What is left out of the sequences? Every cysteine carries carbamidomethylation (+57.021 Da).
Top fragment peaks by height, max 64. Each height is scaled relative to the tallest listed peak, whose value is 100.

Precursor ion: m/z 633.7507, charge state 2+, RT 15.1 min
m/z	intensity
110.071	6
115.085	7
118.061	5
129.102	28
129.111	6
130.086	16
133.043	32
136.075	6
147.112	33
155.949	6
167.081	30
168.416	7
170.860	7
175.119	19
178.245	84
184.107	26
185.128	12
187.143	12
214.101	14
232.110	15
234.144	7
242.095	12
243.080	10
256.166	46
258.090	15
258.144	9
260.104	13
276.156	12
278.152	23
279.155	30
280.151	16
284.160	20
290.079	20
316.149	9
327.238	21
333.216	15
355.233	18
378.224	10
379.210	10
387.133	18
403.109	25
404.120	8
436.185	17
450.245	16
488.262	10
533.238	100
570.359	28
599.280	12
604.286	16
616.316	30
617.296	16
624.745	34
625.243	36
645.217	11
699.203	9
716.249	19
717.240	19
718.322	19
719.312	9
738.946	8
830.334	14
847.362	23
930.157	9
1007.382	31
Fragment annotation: y1+ (147.112), y2+ (276.156), y3+ (436.185), y4+ (533.238), y5+ (604.286), y6+ (718.322), y7+ (847.362), y8+ (1007.382), b2+ (260.104), y1-H2O+ (129.102), y1-NH3+ (130.086), y2-H2O+ (258.144), y7-NH3+ (830.334), b2-H2O+ (242.095), b2-NH3+ (243.080), b3-NH3+ (403.109), b5-H2O+ (645.217), b6-H2O+ (716.249), b6-NH3+ (717.240), a2+ (232.110), prec-H2O++ (624.745), prec-NH3++ (625.243), internal-PCE (387.133), internal-CEN (404.120), imm C(cam) (133.043)
What it could be: {"QMCENAPCEK": "99%"}
Modifications: only the fixed ones
Calculated mass: 1265.4839 Da
Cleavages seen: 8 of 9
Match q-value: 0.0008
Order not shown by the fragments: Q1-M2

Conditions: Sampled organism(s): Moorella thermoacetica ATCC 39073. Conditions of this sample: strain: ATCC 39073. Digestion enzyme: trypsin. Acquired on Orbitrap Fusion Lumos with HCD.